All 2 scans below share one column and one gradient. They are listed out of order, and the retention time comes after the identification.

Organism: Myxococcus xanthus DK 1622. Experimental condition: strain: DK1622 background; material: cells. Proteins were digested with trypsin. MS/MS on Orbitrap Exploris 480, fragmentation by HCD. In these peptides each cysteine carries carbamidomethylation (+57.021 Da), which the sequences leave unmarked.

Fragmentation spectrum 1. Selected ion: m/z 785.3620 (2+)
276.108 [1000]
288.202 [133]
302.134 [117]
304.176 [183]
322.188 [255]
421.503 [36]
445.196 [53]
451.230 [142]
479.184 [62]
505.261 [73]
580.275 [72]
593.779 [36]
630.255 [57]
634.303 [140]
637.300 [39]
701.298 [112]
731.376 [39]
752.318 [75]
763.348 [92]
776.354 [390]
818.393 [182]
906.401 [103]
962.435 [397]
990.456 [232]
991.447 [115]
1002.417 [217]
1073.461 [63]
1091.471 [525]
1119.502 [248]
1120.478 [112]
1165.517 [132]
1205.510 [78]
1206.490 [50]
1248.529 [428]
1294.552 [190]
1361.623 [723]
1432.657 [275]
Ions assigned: 288.202 y2, 731.376 y6, 818.393 y7, 990.456 y9, 1119.502 y10, 1248.529 y11, 1361.623 y12, 1432.657 y13, 322.188 b3, 451.230 b4, 580.275 b5, 637.300 b6, 752.318 b7, 304.176 b3-H2O, 776.354 precursor-H2O(2+)
Peptide: HAIEEGDSEANEIR (99%)
Eluted at 12.0 min

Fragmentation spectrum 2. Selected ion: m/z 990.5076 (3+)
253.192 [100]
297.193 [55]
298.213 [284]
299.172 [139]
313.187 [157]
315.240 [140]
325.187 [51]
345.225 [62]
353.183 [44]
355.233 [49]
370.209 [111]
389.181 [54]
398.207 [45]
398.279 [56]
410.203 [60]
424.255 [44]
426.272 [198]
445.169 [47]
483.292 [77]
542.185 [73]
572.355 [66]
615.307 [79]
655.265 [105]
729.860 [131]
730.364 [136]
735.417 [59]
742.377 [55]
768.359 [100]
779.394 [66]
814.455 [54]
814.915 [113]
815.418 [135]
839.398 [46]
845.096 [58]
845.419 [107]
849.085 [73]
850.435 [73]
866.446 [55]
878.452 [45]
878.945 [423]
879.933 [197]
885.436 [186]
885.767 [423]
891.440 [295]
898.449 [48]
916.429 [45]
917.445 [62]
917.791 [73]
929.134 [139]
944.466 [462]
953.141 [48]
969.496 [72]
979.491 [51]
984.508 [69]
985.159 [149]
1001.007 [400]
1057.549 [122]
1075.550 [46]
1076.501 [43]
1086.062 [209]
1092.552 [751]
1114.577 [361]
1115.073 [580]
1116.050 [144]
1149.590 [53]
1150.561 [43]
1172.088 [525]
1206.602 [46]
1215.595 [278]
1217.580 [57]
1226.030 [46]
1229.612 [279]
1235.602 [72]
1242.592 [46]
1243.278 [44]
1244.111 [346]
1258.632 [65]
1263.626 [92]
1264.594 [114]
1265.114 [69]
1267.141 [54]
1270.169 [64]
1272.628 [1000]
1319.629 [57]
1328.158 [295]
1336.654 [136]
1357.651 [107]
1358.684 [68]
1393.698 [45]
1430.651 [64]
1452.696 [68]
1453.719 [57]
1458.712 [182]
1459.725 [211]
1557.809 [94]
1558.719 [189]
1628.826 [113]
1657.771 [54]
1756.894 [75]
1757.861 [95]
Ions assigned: 345.225 y3, 572.355 y6, 735.417 y7, 866.446 y8, 1092.552 y10, 1229.612 y11, 615.307 y11(2+), 1357.651 y12, 1458.712 y13, 729.860 y13(2+), 1557.809 y14, 779.394 y14(2+), 1628.826 y15, 814.915 y15(2+), 850.435 y16(2+), 1756.894 y17, 878.945 y17(2+), 944.466 y18(2+), 1001.007 y19(2+), 1057.549 y20(2+), 1086.062 y21(2+), 1114.577 y22(2+), 1172.088 y23(2+), 1215.595 y24(2+), 1244.111 y25(2+), 1272.628 y26(2+), 1336.654 y27(2+), 891.440 y27(3+), 929.134 y28(3+), 298.213 b3, 426.272 b4, 483.292 b5, 742.377 b8, 969.496 b11, 1263.626 b26(2+), 1206.602 y24-H2O(2+), 1235.602 y25-NH3(2+), 1328.158 y27-NH3(2+), 839.398 b10-NH3, 979.491 b21-NH3(2+), 398.279 a4, 984.508 precursor-H2O(3+), 299.172 IQG internal, 313.187 AIQ internal, 370.209 AIQG internal, 730.364 y13(2+) M+1, 815.418 y15(2+) M+1, 1115.073 y22(2+) M+1, 1459.725 y13 M+1
Peptide: LAIQGGSN(deam)GGLLMGAAVTQHPEMYGAVVAR (99%)
Eluted at 31.7 min